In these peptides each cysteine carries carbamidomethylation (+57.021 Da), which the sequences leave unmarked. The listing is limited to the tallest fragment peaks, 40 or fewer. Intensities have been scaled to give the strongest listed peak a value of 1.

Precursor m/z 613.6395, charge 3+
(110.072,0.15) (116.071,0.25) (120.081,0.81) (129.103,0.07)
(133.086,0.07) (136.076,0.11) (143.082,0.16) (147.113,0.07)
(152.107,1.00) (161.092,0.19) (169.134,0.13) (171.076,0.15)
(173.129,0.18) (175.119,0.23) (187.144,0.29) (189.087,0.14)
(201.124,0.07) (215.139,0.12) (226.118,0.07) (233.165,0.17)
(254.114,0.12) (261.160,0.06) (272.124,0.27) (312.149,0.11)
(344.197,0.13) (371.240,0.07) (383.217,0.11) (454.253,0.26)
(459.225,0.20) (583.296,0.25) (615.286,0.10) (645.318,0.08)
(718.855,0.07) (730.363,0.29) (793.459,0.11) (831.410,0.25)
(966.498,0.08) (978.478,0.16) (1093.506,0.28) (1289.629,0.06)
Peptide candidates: {"STTLFK[Crotonyl]DFTFEAAHR": "99%"}
Molecular formula: C85H123N21O25
Error: -1.8 ppm
Matched intensity: 65%
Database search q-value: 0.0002
Residues whose order the peaks leave open: S1-T2, T3-L4, A13-H14
Interpreted peaks: 110.072 (Imm-H); 120.081 (Imm-F); 143.082 (internal AA); 161.092 (a2); 171.076 (b2-H2O); 175.119 (y1); 187.144 (internal TL-CO); 189.087 (b2); 215.139 (internal TL); 233.165 (internal LF-CO); 261.160 (internal LF); 272.124 (b3-H2O); 344.197 (internal FK[Crotonyl]); 383.217 (y3); 454.253 (y4); 459.225 (internal FK[Crotonyl]D); 583.296 (y5); 645.318 (y10(2+)); 718.855 (y11(2+)); 730.363 (y6); 831.410 (y7); 978.478 (y8); 1093.506 (y9); 1289.629 (y10)

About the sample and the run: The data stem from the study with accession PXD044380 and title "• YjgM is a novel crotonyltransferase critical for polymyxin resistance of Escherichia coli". Organism of origin: Escherichia coli. Whole-cell protein digested with trypsin; crotonyl-lysine peptides enriched with anti-crotonyl resin; nanoLC on a 15 cm C18 column with a 40 min gradient; NSI Q Exactive Plus MS/MS. The sample: material: whole-cell protein; genotype: wild type; extract: crotonyl-lysine peptide enrichment. Peptides were generated by digestion with trypsin. These are HCD spectra.